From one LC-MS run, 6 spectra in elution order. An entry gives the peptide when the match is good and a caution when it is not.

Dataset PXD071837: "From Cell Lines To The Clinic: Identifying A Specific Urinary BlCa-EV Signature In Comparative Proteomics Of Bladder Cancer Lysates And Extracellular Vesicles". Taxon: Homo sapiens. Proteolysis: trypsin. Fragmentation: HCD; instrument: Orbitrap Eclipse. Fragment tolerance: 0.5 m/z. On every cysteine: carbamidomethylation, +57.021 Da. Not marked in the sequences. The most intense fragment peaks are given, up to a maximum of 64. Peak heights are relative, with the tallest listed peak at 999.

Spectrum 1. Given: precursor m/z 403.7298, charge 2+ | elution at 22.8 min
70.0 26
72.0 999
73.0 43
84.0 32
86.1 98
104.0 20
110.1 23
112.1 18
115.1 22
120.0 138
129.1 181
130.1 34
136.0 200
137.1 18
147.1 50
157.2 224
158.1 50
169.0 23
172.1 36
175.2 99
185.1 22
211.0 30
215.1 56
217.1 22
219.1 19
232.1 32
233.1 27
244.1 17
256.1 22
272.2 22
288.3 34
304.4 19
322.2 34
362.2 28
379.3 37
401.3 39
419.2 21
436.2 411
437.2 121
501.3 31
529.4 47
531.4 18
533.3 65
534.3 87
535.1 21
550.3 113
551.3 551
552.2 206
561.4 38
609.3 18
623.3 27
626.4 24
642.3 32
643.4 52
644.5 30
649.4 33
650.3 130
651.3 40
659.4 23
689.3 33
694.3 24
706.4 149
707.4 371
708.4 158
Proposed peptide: VGVVGYGR
Match confidence: favoured, 80%
Other candidates: n/a
Matched peaks: 129.1 a(2)+, 136.0 imm Y, 157.2 b(2)+, 175.2 y(1)+, 215.1 y(2)-NH3+, 232.1 y(2)+, 256.1 b(3)+, 533.3 y(5)-H2O+, 534.3 y(5)-NH3+, 535.1 y(5)-NH3+ isotope, 551.3 y(5)+, 552.2 y(5)+ isotope, 650.3 y(6)+, 651.3 y(6)+ isotope, 689.3 y(7)-H2O+, 707.4 y(7)+, 708.4 y(7)+ isotope

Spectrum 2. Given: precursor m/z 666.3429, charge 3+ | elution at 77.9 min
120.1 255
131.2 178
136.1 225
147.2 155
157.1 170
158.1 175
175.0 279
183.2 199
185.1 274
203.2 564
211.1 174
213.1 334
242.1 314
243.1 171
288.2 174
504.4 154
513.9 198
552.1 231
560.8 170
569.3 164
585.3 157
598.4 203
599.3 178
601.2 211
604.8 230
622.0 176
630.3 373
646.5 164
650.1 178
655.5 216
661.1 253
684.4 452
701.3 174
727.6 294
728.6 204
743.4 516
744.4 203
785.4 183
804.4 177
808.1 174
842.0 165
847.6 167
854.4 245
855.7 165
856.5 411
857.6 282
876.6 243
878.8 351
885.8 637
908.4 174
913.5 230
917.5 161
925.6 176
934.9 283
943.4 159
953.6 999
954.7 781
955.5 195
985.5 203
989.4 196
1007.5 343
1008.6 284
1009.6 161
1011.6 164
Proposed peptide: unassigned

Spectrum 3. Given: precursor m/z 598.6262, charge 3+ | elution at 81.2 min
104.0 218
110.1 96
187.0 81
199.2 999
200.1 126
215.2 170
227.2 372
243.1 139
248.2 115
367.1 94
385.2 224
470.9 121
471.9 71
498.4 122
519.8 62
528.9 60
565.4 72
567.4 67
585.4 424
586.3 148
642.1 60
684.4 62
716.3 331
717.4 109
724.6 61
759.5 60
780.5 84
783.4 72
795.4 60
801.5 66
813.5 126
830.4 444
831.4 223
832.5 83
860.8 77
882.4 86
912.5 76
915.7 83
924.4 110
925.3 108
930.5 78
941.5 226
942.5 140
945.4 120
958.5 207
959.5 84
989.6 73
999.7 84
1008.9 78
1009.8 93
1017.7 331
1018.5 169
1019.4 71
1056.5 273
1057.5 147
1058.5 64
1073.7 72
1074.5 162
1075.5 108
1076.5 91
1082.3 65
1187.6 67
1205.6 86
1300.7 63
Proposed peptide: ENEVIEVKSMGESQSK
Match confidence: uncertain, 40%
Other candidates: DAFCVFEQNQGLPLR [outside chance, 5%]
Matched peaks (top candidate): 104.0 imm M, 227.2 b(2)-NH3+, 567.4 b(5)-H2O+, 585.4 b(5)+, 586.3 b(5)+ isotope, 795.4 b(7)-H2O+, 813.5 b(7)+, 941.5 b(8)+, 942.5 b(8)+ isotope

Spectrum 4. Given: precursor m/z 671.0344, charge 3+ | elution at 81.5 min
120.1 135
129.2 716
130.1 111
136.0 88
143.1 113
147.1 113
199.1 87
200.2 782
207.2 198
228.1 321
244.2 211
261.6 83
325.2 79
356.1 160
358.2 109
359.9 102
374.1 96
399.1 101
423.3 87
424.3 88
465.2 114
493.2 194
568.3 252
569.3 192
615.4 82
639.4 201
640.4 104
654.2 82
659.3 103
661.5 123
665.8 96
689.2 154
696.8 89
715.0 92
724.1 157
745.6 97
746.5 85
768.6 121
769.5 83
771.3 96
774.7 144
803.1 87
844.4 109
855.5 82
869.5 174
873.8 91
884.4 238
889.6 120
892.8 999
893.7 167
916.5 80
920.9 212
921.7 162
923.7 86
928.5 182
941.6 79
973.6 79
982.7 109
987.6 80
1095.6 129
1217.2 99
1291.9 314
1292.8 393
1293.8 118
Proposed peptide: RDKDTPLDPSMATLILPK
Match confidence: probable, 90%
Other candidates: n/a
Matched peaks: 129.2 a(1)+ or y(1)-H2O+, 147.1 y(1)+, 244.2 y(2)+, 715.0 b(13)++, 771.3 b(14)++, 869.5 y(8)-NH3+, 884.4 b(16)++, 928.5 y(17)++, 941.6 b(8)+, 973.6 y(9)+

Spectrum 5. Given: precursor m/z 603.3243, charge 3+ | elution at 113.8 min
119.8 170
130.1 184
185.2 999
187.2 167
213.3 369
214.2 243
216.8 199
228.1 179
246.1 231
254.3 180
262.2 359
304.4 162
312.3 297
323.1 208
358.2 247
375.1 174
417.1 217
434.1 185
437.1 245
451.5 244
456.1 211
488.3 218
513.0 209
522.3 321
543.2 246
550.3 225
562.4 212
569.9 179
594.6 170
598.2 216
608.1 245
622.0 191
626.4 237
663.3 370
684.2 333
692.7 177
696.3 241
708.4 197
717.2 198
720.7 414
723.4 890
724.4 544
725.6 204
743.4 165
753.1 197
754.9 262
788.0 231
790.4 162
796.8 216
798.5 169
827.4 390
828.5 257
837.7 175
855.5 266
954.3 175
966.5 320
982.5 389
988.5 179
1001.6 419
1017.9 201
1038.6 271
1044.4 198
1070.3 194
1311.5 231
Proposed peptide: VLVLCLQQMNSFLSR
Match confidence: secure, 99%
Other candidates: n/a
Matched peaks: 185.2 a(2)+, 213.3 b(2)+, 262.2 y(2)+, 312.3 b(3)+, 358.2 y(3)-NH3+, 522.3 y(4)+, 692.7 y(11)++, 708.4 b(12)-H2O++, 723.4 y(6)+, 724.4 y(6)+ isotope, 798.5 y(13)++, 982.5 y(8)+

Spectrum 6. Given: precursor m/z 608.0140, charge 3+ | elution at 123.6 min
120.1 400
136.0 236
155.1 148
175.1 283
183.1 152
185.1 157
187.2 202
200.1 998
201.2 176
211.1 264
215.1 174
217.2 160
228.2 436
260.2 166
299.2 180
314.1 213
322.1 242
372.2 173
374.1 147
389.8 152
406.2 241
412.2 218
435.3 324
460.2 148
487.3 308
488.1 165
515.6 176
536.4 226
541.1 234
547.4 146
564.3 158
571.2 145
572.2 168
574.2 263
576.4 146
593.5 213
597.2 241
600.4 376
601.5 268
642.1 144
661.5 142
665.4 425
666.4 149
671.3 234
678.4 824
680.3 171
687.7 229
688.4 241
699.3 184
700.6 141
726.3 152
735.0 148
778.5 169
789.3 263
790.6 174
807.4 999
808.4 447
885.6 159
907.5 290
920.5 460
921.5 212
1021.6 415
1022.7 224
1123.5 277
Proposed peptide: YPLIIVSEEIEYLLK
Match confidence: probable, 90%
Other candidates: n/a
Matched peaks: 136.0 imm Y, 187.2 y(3)++, 260.2 y(2)+, 374.1 b(3)+, 389.8 y(6)++, 487.3 b(4)+, 536.4 y(4)+, 600.4 b(5)+, 665.4 y(5)+, 666.4 y(5)+ isotope, 778.5 y(6)+, 907.5 y(7)+, 1123.5 y(9)+